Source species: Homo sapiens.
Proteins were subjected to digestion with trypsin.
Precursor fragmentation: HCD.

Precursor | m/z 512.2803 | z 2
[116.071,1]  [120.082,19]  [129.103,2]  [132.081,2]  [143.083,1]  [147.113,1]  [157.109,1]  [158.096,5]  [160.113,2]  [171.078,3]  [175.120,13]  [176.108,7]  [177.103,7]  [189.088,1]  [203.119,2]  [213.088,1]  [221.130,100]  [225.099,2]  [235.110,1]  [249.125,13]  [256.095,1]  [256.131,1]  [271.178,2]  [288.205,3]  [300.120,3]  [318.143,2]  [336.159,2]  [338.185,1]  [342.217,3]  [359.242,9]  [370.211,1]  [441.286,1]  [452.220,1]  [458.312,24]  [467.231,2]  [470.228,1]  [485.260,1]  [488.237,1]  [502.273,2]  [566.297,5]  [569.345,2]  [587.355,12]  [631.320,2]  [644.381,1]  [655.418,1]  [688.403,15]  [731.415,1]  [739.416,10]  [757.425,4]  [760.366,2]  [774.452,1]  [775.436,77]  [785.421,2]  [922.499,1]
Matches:
1. TFSTQ(deam)VALR: 0.99
Elemental formula: C45H74N12O15 | Theoretical neutral mass: 1022.5397 Da | Residues whose order the peaks leave open: none
Peak assignments:
[116.071,1](?)  [120.082,19](F immonium)  [129.103,2](?)  [132.081,2](?)  [143.083,1](?)  [147.113,1](?)  [157.109,1](y_1-H2O+)  [158.096,5](?)  [160.113,2](?)  [171.078,3](ST-H2O internal)  [175.120,13](y_1+)  [176.108,7](?)  [177.103,7](?)  [189.088,1](ST internal)  [203.119,2](?)  [213.088,1](?)  [221.130,100](a_2+)  [225.099,2](?)  [235.110,1](FS internal)  [249.125,13](b_2+)  [256.095,1](?)  [256.131,1](?)  [271.178,2](y_2-NH3+)  [288.205,3](y_2+)  [300.120,3](?)  [318.143,2](b_3-H2O+)  [336.159,2](b_3+)  [338.185,1](?)  [342.217,3](y_3-NH3+)  [359.242,9](y_3+)  [370.211,1](?)  [441.286,1](y_4-NH3+)  [452.220,1](?)  [458.312,24](y_4+)  [467.231,2](?)  [470.228,1](?)  [485.260,1](?)  [488.237,1](?)  [502.273,2](?)  [566.297,5](?)  [569.345,2](?)  [587.355,12](y_5+)  [631.320,2](?)  [644.381,1](?)  [655.418,1](?)  [688.403,15](y_6+)  [731.415,1](?)  [739.416,10](?)  [757.425,4](y_7-H2O+)  [760.366,2](?)  [774.452,1](?)  [775.436,77](y_7+)  [785.421,2](?)  [922.499,1](y_8+)